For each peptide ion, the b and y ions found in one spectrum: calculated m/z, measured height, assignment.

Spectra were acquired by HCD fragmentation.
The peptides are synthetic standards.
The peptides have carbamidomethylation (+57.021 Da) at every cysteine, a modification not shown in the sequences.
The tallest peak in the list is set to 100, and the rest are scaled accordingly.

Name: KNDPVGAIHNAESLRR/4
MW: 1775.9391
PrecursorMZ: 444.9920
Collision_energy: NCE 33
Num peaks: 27
175.12 19 y1
243.15 3 b2
266.17 8 y4^2
328.18 28 y8^3
358.17 13 b3
365.87 6 y9^3
366.21 8 y6^2
389.55 2 y10^3
408.56 7 y11^3
423.23 32 y7^2
441.58 2 y12^3
455.22 9 b4
473.93 16 y13^3
491.76 57 y8^2
512.27 1 y14^3
531.34 3 y4
548.30 17 y9^2
554.29 2 b5
583.82 12 y10^2
611.31 6 b6
612.33 100 y11^2
661.87 27 y12^2
682.35 8 b7
710.39 22 y13^2
731.42 2 y6
795.44 2 b8
845.46 3 y7

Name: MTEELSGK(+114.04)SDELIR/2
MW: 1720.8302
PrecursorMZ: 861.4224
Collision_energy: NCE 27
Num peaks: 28
175.12 11 y1
233.10 9 b2
288.20 5 y2
362.14 9 b3
401.29 5 y3
491.18 29 b4
516.28 2 y8^2
530.33 12 y4
559.79 4 y9^2
604.26 10 b5
616.34 8 y10^2
645.36 8 y5
680.86 5 y11^2
691.30 6 b6
732.39 34 y6
745.38 14 y12^2
795.90 11 y13^2
974.53 15 y7
990.46 9 b8
1031.55 63 y8
1077.49 2 b9
1118.58 100 y9
1192.52 2 b10
1231.66 37 y10
1360.71 15 y11
1489.75 9 y12
1547.73 4 b13
1590.80 2 y13

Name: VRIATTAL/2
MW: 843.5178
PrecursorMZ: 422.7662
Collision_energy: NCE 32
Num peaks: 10
132.10 100 y1
203.14 31 y2
256.18 9 b2
304.19 7 y3
369.26 5 b3
440.30 15 b4
541.35 16 b5
589.36 2 y6
642.39 64 b6
713.43 54 b7